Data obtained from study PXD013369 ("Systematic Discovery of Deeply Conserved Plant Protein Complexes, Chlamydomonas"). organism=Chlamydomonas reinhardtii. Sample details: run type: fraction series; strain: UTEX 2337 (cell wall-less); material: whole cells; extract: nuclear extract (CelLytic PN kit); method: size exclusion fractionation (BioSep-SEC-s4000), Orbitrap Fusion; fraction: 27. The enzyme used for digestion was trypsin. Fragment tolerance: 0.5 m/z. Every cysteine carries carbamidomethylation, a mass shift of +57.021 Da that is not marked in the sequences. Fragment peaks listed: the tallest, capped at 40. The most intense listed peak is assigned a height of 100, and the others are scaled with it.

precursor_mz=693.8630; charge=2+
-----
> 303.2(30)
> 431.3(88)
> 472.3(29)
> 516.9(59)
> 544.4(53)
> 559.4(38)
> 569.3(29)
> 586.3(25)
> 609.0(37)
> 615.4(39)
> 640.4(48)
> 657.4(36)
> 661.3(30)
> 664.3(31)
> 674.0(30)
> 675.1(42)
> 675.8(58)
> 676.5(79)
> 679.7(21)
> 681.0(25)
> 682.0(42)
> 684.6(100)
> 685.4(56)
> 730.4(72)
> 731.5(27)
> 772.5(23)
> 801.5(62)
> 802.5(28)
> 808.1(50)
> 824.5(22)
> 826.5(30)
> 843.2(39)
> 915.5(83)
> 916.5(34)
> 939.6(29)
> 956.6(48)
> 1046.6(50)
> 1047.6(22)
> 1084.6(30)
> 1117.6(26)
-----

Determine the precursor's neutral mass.
The expression (m/z − 1.00728) × 2 evaluates to 1385.711 Da.

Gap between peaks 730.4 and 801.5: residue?
Delta = 71.1; match: alanine (A) (residue mass 71.0).

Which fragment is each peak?
- 303.2: y2+
- 431.3: y3+
- 472.3: b5+
- 544.4: y4+
- 559.4: y10++
- 569.3: b6-NH3+
- 586.3: b6+
- 609.0: y11++
- 615.4: y5+
- 657.4: b7+
- 684.6: parent-H2O++
- 730.4: y6+
- 731.5: y6+ 13C
- 772.5: b8+
- 801.5: y7+
- 802.5: y7+ 13C
- 826.5: b9-NH3+
- 915.5: y8+
- 916.5: y8+ 13C
- 939.6: b10-NH3+
- 956.6: b10+
- 1046.6: y9+
- 1047.6: y9+ 13C
- 1084.6: b11+
- 1117.6: y10+

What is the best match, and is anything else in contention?
1) GLVAMNADALQQR [confident, 99%]

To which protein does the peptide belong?
USP domain-containing protein (CHLRE_12g508250v5, A0A2K3D2Q9), residues 218 to 230.

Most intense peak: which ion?
m/z 684.6 is labelled parent-H2O++, which refers to the whole peptide after loss of water.

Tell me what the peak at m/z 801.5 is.
The peak at m/z 801.5 is y7+: the last 7 residues (ADALQQR), charge 1+.